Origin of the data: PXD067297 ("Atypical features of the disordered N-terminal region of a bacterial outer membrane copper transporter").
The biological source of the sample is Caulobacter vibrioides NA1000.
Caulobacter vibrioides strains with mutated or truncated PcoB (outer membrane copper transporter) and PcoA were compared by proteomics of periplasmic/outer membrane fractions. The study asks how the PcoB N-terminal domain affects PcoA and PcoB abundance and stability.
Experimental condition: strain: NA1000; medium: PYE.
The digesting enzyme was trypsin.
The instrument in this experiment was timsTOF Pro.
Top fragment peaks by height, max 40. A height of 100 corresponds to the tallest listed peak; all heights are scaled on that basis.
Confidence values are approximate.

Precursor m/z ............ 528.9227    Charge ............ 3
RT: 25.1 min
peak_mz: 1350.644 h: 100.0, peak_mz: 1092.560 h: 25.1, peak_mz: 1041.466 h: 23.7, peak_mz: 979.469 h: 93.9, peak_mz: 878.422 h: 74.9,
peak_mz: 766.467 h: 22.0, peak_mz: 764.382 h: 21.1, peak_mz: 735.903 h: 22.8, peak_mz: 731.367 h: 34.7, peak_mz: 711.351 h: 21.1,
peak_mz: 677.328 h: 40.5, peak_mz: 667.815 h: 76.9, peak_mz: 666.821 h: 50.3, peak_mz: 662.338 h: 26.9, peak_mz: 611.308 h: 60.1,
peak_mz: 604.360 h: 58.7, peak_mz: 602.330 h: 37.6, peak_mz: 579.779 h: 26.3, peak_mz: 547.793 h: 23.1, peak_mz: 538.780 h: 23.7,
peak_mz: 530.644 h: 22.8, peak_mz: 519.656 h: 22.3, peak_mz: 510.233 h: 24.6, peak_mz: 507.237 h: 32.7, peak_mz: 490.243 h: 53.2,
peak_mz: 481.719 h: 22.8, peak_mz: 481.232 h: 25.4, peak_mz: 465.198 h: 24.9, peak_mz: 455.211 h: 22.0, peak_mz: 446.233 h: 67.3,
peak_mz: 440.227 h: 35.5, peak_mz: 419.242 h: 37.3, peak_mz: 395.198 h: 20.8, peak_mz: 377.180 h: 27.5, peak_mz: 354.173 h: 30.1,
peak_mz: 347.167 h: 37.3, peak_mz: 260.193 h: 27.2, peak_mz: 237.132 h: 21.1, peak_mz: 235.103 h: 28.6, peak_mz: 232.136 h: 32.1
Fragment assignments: 419.242 -> y3 +PFR | 604.360 -> y4 +K[Carbamidomethyl] | 764.382 -> y5 +C[Carbamidomethyl] | 878.422 -> y6 +N | 979.469 -> y7 +T | 490.243 -> y7++ | 1092.560 -> y8 +I | 611.308 -> y9++ +E | 1350.644 -> y10 +E | 235.103 -> b2 +AY | 481.232 -> y7-H2O++ | 666.821 -> y10-H2O++
Suggested sequence: AYEEITNC[Carbamidomethyl]K[Carbamidomethyl]PFR
Assignment confidence: 90%
Elemental formula: C69H105N19O22S; Calculated mass: 1583.7402 Da; Intensity explained: 43%; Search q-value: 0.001; Measured neutral mass: 1583.746 Da; Order not fixed by the main ion series: A1-Y2, P10-R12